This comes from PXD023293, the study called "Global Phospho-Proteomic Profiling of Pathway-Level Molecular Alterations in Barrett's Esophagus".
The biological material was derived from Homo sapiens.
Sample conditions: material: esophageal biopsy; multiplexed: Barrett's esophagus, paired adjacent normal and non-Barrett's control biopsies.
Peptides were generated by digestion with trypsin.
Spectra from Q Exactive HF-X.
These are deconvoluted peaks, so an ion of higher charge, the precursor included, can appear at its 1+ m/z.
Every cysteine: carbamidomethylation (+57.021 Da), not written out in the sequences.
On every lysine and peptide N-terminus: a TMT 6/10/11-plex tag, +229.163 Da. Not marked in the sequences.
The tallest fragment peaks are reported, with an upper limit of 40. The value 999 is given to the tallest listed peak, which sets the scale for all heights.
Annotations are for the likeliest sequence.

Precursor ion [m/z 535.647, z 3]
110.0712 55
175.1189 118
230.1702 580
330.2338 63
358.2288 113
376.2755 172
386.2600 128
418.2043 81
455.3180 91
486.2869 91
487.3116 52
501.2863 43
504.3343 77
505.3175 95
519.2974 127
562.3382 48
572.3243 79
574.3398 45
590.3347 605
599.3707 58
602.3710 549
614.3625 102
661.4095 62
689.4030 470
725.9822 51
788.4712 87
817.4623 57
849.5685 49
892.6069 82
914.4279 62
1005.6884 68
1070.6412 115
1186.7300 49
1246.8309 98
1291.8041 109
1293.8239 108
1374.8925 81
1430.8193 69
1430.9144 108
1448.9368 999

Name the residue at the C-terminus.
E (glutamate).

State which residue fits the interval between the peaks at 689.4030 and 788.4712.
The gap is 99.0682, which matches valine (V), residue mass 99.0684.

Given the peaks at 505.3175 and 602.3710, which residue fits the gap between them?
Delta = 97.0535; match: proline (P) (residue mass 97.0528).

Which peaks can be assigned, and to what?
230.1702 cleaved tag
487.3116 y2-H2O
501.2863 b3-H2O
505.3175 y2
519.2974 b3
562.3382 a4
572.3243 b4-H2O
590.3347 b4
602.3710 y3
661.4095 a5
689.4030 b5
788.4712 b6
817.4623 y5

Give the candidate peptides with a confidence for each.
1) STTAVVTNPKE (99%)

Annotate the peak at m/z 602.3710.
The ion y3 accounts for m/z 602.3710: the last 3 residues (PKE), charge 1+.

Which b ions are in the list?
b3, b4, b5 and b6.

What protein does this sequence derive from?
Transthyretin (TTR, P02766), residues 137 to 147.

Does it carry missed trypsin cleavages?
1 in total, after K10.